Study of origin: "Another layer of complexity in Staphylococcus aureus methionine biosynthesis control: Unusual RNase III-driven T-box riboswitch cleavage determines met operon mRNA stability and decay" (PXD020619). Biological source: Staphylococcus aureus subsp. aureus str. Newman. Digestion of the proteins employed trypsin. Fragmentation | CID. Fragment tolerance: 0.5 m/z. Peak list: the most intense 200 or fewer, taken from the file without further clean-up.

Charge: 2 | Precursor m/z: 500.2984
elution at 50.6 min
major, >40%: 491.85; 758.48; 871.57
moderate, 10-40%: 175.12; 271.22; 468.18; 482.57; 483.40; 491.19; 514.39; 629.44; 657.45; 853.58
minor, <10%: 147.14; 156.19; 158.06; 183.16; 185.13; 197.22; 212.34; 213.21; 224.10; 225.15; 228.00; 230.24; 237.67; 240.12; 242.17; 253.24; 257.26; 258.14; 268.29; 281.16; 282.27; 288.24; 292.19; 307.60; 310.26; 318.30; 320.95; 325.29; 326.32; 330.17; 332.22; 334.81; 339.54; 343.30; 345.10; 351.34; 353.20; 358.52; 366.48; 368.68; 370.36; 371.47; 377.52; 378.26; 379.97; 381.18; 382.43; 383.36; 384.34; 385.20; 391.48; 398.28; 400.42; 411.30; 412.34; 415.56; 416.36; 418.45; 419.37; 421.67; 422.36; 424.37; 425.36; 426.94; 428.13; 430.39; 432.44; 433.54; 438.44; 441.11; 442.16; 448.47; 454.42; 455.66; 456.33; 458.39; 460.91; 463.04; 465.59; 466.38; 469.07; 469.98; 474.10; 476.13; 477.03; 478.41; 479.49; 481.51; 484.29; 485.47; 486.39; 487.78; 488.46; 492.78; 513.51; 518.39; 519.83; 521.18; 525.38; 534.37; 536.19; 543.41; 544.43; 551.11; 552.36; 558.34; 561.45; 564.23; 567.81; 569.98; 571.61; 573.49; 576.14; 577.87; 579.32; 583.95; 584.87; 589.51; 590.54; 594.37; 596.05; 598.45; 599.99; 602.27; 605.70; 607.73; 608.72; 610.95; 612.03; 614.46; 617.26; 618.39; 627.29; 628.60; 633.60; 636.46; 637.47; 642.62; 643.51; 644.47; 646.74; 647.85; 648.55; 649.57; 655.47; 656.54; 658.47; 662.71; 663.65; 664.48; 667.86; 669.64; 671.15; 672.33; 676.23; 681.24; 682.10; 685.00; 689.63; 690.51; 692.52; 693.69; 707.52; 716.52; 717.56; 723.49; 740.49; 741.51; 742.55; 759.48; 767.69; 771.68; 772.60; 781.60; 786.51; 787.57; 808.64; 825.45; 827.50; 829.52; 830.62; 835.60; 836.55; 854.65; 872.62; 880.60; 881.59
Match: KITVFTYK [almost certain]
Precursor error: +2.2 ppm; Bonds covered: 7 of 7; Protein match: Large ribosomal subunit protein bL21 (rplU, A6QHI9); Protein positions: 70-77; Measured neutral mass: 998.582 Da
What each peak is: 225.15 b2-NH3+, 242.17 b2+, 310.26 y2+, 326.32 b3-NH3+, 411.30 y3+, 412.34 y3+ isotope, 491.19 prec-H2O++, 558.34 y4+, 589.51 b5+, 657.45 y5+, 658.47 y5+ isotope, 690.51 b6+, 740.49 y6-H2O+, 758.48 y6+, 759.48 y6+ isotope, 835.60 b7-H2O+, 836.55 b7-H2O+ isotope, 853.58 b7+, 854.65 b7+ isotope, 871.57 y7+, 872.62 y7+ isotope